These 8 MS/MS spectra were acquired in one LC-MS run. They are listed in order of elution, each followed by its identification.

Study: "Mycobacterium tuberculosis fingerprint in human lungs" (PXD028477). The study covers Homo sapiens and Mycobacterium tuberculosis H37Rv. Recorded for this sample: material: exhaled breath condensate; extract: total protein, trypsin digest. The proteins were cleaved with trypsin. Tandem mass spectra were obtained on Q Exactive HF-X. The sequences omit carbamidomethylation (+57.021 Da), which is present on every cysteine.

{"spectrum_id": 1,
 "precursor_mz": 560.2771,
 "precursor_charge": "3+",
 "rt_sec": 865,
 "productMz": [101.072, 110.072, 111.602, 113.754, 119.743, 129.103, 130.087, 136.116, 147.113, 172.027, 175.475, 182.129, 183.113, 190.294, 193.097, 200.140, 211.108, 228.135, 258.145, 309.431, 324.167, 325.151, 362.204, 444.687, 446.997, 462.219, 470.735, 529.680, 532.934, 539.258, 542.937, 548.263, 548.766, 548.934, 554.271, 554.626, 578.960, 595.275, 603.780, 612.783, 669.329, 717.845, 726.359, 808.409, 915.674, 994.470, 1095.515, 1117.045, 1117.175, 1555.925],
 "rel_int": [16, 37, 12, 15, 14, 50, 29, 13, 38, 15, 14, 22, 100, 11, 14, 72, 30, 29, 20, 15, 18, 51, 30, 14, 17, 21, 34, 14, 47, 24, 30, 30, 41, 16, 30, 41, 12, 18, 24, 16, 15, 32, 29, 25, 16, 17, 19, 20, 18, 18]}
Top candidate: QVNLETGEHTAHSQK
Conf.: 99%
Modifications: none
Backbone bonds with an ion: 8 of 14
Peak annotations: 101.072 = a1, 110.072 = H immonium, 129.103 = y1-H2O, 130.087 = y1-NH3, 147.113 = y1, 200.140 = a2, 211.108 = b2-NH3, 228.135 = b2, 258.145 = y2-NH3, 324.167 = b3-H2O, 325.151 = b3-NH3, 362.204 = y3, 539.258 = y10-H2O²⁺, 548.263 = y10²⁺, 554.271 = precursor-H2O³⁺, 603.780 = y11-H2O²⁺, 612.783 = y11²⁺, 669.329 = y12²⁺, 808.409 = y7, 994.470 = y9, 1095.515 = y10

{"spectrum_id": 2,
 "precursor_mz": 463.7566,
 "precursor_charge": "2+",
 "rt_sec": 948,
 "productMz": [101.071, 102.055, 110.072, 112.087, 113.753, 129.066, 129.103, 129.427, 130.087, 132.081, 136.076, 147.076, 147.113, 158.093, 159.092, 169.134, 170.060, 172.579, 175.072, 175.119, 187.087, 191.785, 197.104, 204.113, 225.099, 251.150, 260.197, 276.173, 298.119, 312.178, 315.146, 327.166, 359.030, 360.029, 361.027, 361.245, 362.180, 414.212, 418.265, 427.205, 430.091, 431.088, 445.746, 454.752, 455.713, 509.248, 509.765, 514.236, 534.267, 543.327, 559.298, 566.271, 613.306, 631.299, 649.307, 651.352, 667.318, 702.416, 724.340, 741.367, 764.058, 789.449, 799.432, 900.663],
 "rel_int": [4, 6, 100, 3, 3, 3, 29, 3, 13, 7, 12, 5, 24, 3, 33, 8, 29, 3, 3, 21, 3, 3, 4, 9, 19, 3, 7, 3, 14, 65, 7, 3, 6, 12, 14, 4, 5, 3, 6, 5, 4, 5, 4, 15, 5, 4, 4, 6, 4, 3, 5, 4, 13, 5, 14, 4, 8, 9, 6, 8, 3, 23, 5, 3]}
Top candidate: HSGGGIGTLK
Conf.: 99%
Modifications: none
Backbone bonds with an ion: 6 of 9
Peak annotations: 110.072 = H immonium, 129.103 = y1-H2O, 130.087 = y1-NH3, 147.113 = y1, 197.104 = a2, 225.099 = b2, 260.197 = y2, 361.245 = y3, 418.265 = y4, 454.752 = precursor-H2O²⁺, 509.248 = b6, 566.271 = b7, 649.307 = b8-H2O, 667.318 = b8, 702.416 = y8, 789.449 = y9

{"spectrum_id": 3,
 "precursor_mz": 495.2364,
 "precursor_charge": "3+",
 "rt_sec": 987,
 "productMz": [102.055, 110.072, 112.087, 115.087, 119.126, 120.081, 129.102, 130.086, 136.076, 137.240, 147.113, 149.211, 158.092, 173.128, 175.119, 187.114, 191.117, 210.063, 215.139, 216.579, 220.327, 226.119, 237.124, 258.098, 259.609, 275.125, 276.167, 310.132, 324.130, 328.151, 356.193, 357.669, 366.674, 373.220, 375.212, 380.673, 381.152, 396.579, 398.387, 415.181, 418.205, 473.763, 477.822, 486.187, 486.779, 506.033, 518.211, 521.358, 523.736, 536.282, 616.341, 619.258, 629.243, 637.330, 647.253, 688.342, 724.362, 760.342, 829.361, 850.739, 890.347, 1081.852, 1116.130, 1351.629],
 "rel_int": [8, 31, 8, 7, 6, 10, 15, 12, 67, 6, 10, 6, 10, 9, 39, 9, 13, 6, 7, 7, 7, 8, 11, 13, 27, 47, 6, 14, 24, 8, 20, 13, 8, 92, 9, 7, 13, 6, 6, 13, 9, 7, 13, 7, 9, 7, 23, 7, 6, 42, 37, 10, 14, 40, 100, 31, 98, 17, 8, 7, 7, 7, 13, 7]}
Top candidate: HHAGDEISTYPTR
Conf.: 99%
Modifications: none
Backbone bonds with an ion: 9 of 12
Peak annotations: 102.055 = E immonium, 110.072 = H immonium, 112.087 = R-NH3 immonium, 136.076 = Y immonium, 158.092 = y1-NH3, 175.119 = y1, 187.114 = y3²⁺, 259.609 = b5²⁺, 275.125 = b2, 276.167 = y2, 324.130 = b6²⁺, 328.151 = b3-H2O, 356.193 = y3-NH3, 373.220 = y3, 380.673 = b7²⁺, 381.152 = HAGD internal, 415.181 = b8-H2O²⁺, 518.211 = b5, 536.282 = y4, 619.258 = a6, 629.243 = b6-H2O, 637.330 = y5, 647.253 = b6, 724.362 = y6, 760.342 = b7, 829.361 = b8-H2O

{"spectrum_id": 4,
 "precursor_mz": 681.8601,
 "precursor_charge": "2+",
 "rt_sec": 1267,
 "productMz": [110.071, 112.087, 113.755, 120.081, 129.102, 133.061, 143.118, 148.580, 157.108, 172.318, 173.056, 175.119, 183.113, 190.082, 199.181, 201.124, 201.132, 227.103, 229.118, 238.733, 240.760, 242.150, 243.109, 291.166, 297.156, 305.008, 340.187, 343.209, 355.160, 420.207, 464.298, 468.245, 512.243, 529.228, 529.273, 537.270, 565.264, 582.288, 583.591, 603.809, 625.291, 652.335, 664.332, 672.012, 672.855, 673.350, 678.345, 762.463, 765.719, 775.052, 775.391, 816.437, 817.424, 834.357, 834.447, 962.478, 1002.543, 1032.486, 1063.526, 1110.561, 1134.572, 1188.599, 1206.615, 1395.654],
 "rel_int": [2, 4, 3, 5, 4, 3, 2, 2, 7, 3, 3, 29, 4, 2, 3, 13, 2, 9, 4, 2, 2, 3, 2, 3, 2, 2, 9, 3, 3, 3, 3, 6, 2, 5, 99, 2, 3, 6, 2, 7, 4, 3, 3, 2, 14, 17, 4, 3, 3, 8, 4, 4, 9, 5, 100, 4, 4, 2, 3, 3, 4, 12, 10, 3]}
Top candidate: RPPLPTGDPAADR
Conf.: 90%
Modifications: none
Backbone bonds with an ion: 5 of 12
Peak annotations: 112.087 = R-NH3 immonium, 157.108 = y1-H2O, 173.056 = GD internal, 175.119 = y1, 355.160 = DPAA internal, 464.298 = b4, 512.243 = y5-NH3, 529.273 = y5, 603.809 = y12²⁺, 672.855 = precursor-H2O²⁺, 673.350 = precursor-NH3²⁺, 816.437 = b8-H2O, 817.424 = b8-NH3, 834.447 = b8, 1002.543 = b10, 1188.599 = b12, 1206.615 = y12

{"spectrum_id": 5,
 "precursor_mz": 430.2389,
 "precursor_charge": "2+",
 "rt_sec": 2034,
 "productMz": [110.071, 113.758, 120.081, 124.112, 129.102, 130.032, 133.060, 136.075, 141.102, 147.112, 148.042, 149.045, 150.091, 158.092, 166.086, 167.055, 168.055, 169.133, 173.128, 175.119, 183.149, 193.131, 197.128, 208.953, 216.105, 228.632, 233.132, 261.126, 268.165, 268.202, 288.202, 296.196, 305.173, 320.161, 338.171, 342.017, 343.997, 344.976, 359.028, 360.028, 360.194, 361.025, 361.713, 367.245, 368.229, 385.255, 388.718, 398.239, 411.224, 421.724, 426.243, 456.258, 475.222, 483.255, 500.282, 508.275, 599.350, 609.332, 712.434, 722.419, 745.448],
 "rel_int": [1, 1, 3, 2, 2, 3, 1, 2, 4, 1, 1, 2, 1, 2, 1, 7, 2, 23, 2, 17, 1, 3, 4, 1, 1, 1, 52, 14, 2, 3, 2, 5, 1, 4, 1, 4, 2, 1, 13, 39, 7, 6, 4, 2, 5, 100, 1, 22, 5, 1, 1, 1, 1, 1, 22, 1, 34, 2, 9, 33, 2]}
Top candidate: M(ox)LVDPLR
Conf.: 99%
Modifications: oxidation on M1
Backbone bonds with an ion: 6 of 6
Peak annotations: 158.092 = y1-NH3, 175.119 = y1, 197.128 = b2-CH4SO, 233.132 = a2, 261.126 = b2, 288.202 = y2, 296.196 = b3-CH4SO, 360.194 = b3, 367.245 = y3-H2O, 368.229 = y3-NH3, 385.255 = y3, 398.239 = precursor-CH4SO²⁺, 411.224 = b4-CH4SO, 421.724 = precursor-NH3²⁺, 475.222 = b4, 483.255 = y4-NH3, 500.282 = y4, 508.275 = b5-CH4SO, 599.350 = y5, 712.434 = y6

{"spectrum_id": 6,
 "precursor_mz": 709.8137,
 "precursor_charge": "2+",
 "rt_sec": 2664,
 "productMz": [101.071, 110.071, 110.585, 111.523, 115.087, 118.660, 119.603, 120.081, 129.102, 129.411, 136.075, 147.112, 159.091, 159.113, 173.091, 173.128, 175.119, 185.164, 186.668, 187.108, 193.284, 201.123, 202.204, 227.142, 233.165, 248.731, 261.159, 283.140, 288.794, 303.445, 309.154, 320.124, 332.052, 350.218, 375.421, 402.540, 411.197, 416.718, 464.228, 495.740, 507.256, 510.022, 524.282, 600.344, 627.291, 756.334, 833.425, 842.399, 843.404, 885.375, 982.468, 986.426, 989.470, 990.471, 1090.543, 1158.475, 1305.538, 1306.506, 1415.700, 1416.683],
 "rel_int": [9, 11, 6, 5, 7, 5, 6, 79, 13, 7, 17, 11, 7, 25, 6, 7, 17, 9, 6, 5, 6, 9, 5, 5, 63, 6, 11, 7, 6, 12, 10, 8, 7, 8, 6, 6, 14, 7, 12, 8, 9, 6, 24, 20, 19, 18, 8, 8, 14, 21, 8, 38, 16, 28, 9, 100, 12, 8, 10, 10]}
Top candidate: LFGDTEEYMTGR
Conf.: 99%
Modifications: none
Backbone bonds with an ion: 8 of 11
Peak annotations: 120.081 = F immonium, 136.075 = Y immonium, 175.119 = y1, 233.165 = a2, 261.159 = b2, 320.124 = FGD internal, 464.228 = y4, 627.291 = y5, 756.334 = y6, 885.375 = y7, 986.426 = y8, 1158.475 = y10, 1305.538 = y11

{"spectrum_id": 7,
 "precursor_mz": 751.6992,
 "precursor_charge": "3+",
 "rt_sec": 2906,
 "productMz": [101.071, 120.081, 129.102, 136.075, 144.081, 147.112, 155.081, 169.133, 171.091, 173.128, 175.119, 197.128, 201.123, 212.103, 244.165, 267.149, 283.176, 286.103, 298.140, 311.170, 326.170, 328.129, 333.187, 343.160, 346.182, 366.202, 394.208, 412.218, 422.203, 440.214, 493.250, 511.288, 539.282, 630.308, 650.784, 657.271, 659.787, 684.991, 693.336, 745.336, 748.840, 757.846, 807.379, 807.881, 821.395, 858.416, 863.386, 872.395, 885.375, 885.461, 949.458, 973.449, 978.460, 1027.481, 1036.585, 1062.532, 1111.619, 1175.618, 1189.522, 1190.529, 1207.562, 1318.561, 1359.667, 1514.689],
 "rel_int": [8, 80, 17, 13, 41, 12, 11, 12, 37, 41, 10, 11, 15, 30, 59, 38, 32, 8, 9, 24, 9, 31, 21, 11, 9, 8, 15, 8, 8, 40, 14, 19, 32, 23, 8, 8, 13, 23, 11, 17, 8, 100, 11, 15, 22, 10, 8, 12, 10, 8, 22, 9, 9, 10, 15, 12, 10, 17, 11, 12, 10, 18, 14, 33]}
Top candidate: TVPGGVEVPVETDDIDHFGNR
Conf.: 99%
Modifications: none
Backbone bonds with an ion: 15 of 20
Peak annotations: 120.081 = F immonium, 173.128 = a2, 175.119 = y1, 201.123 = b2, 212.103 = PGG internal, 311.170 = VPGG internal, 326.170 = EVP internal, 343.160 = GGVE internal, 346.182 = y3, 394.208 = b5-H2O, 412.218 = b5, 440.214 = PGGVE internal, 493.250 = y4, 511.288 = b6, 539.282 = PGGVEV internal, 630.308 = y5, 650.784 = y11-H2O²⁺, 657.271 = PVETDD internal, 659.787 = y11²⁺, 684.991 = y19³⁺, 745.336 = y6, 748.840 = y13-H2O²⁺, 757.846 = y13²⁺, 807.379 = y14²⁺, 807.881 = y14²⁺ M+1, 858.416 = y7, 863.386 = y15-NH3²⁺, 973.449 = y8, 978.460 = y18²⁺, 1189.522 = y10, 1190.529 = y10 M+1, 1318.561 = y11, 1514.689 = y13

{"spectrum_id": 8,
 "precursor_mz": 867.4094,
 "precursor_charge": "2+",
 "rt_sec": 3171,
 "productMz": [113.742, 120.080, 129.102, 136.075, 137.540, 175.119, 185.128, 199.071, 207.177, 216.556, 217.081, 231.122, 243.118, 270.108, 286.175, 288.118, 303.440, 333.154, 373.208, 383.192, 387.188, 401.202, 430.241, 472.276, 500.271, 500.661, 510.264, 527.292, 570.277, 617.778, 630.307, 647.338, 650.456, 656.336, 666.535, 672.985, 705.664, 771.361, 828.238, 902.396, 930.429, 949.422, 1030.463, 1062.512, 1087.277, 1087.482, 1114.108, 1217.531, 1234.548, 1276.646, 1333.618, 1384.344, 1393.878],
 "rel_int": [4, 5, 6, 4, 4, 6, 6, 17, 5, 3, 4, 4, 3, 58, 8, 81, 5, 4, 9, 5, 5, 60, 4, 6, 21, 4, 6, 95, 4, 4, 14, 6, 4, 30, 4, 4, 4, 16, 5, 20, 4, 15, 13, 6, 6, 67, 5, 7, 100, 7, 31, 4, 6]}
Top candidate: DTALVFGQMDEPPGTR
Conf.: 99%
Modifications: none
Backbone bonds with an ion: 12 of 15
Peak annotations: 120.080 = F immonium, 175.119 = y1, 185.128 = AL internal, 199.071 = b2-H2O, 217.081 = b2, 270.108 = b3-H2O, 286.175 = TAL internal, 288.118 = b3, 333.154 = FGQ internal, 373.208 = a4, 383.192 = b4-H2O, 401.202 = b4, 430.241 = y4, 472.276 = a5, 500.271 = b5, 510.264 = y5-NH3, 527.292 = y5, 617.778 = y11²⁺, 647.338 = b6, 656.336 = y6, 771.361 = y7, 902.396 = y8, 1030.463 = y9, 1087.482 = y10, 1217.531 = y11-NH3, 1234.548 = y11, 1333.618 = y12